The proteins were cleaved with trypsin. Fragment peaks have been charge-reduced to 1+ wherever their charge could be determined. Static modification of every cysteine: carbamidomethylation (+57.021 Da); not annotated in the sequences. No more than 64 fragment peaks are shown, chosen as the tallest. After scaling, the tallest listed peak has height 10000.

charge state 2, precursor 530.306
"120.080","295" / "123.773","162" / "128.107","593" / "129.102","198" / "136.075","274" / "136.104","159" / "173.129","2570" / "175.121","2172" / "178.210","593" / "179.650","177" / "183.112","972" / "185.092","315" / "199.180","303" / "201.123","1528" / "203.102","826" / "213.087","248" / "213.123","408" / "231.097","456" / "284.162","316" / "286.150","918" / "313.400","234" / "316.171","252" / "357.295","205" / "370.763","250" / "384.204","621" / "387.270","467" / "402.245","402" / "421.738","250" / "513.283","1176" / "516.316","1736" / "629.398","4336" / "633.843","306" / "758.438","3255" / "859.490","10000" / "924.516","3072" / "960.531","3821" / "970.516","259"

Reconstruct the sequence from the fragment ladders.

The precursor, m/z 530.306 with charge state 2+, has neutral mass 1058.597 Da.

Stepping through the y ions from the C-terminus, beginning from water plus a proton (19.018):
y1 175.121: +156.103 = R
y3 387.270: +212.149 = a gap that could be L/I + V
y4 516.316: +129.046 = E
y5 629.398: +113.082 = L/I
y6 758.438: +129.040 = E
y7 859.490: +101.052 = T
y8 960.531: +101.041 = T
Last y ion to MH+: 99.07 = V

Combined: VTTELE[gap 212.149]R. These steps give only the mass of each gap. L = Leu or Ile.

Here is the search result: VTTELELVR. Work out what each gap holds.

LV accounts for the 212.149 gap (calc. 212.152).
Calculated mass 1058.597 Da; observed 1058.597 Da.

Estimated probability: 99%
Fragment assignments: {"a2": 173.129, "y1": 175.121, "b2-H2O": 183.112, "int. TT-H2O": 185.092, "b2": 201.123, "int. TT": 203.102, "int. TE-H2O": 213.087, "int. TE": 231.097, "b3-H2O": 284.162, "y3": 387.270, "y7-NH3++": 421.738, "y4": 516.316, "y5": 629.398, "y6": 758.438, "y7": 859.490, "y8": 960.531}